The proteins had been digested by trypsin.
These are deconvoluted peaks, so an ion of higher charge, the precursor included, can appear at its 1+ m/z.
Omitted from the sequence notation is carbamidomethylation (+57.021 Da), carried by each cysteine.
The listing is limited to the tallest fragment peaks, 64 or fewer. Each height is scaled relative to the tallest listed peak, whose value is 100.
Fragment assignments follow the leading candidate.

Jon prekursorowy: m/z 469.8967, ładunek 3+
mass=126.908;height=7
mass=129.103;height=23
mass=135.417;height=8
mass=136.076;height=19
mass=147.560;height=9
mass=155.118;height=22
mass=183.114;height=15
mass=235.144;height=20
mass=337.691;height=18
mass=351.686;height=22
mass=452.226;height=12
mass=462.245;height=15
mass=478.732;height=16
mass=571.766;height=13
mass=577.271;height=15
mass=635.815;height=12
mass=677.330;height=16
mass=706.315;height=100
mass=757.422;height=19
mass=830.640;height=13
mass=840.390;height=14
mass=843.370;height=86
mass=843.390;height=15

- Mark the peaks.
  m/z 351.686: b6++
m/z 452.226: b4
m/z 462.245: y3
m/z 478.732: y7++
m/z 571.766: y9++
m/z 577.271: y4
m/z 635.815: y10++
m/z 706.315: y5
m/z 843.370: y6

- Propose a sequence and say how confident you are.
  HKADIHEDWTR
ID confidence: 99%